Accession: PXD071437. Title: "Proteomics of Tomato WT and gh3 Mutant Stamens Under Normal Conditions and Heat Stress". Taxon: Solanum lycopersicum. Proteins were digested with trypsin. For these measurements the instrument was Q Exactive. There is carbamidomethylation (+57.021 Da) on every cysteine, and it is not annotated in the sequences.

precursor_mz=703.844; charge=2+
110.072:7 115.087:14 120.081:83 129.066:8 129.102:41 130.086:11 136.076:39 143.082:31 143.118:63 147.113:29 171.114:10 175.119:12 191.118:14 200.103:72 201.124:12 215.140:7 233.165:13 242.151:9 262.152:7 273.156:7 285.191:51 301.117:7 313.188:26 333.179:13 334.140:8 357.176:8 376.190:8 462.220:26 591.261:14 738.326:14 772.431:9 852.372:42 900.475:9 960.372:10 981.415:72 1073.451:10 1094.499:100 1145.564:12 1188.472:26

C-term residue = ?
Lysine, written K.

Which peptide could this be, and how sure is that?
AAGILENFEEGEK (prob. 0.99)

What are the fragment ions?
a2 = 115.087, Imm-F = 120.081, int AG = 129.066, y1-H2O = 129.102, y1-NH3 = 130.086, b2 = 143.082, int GI-CO = 143.118, y1 = 147.113, int GI = 171.114, b3 = 200.103, int AGI = 242.151, a4 = 285.191, b4 = 313.188, y3 = 333.179, int LEN = 357.176, y4 = 462.220, y5 = 591.261, y6 = 738.326, y7 = 852.372, y8 = 981.415, y9 = 1094.499

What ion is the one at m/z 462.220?
You are looking at y4 at m/z 462.220, which corresponds to the last 4 residues (EGEK), charge 1+.

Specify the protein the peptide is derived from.
B12D protein (LOC101260417, A0A3Q7FSR2), residues 47 to 59.

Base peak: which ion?
m/z 1094.499 is labelled y9, which refers to the last 9 residues (LENFEEGEK), charge 1+.